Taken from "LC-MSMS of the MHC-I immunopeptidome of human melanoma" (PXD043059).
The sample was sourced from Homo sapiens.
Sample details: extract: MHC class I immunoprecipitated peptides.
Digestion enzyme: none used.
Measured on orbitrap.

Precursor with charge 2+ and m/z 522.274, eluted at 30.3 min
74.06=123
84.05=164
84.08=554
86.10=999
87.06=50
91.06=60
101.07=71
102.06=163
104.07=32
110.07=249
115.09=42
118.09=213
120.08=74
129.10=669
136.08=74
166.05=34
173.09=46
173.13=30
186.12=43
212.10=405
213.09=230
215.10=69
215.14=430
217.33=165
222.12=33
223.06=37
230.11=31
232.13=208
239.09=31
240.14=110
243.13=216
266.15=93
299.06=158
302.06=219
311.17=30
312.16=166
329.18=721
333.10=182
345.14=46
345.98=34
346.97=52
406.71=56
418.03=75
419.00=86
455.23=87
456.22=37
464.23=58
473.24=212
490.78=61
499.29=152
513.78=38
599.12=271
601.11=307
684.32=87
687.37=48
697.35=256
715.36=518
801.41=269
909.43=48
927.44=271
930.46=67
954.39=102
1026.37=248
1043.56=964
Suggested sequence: LEKQSEPNV (confidence 99%)
PTMs: none | Elemental formula: C44H74N12O17 | Theoretical neutral mass: 1042.5295 Da | Intensity explained: 49% | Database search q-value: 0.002 | From protein: Target of rapamycin complex 2 subunit MAPKAP1 (MAPKAP1, Q9BPZ7) | Protein's organism: Homo sapiens | Measured neutral mass: 1042.533 Da
Peak assignments:
- 86.10: imm. L/I
- 329.18: y(3)
- 84.08: imm. K-NH3
- 715.36: b(6)
- 215.14: a(2)
- 801.41: y(7)
- 697.35: b(6)-H2O
- 243.13: b(2)
- 118.09: y(1)
- 473.24: int(EKQS)
- 232.13: y(2)
- 312.16: y(3)-NH3
- 84.05: imm. E-H2O
- 102.06: imm. E
- 499.29: b(4)
- 101.07: imm. Q
- 215.10: y(2)-NH3
- 930.46: y(8)
- 406.71: b(7)^2
- 87.06: imm. N
- 909.43: b(8)-NH3
- 687.37: a(6)
- 345.14: int(QSE)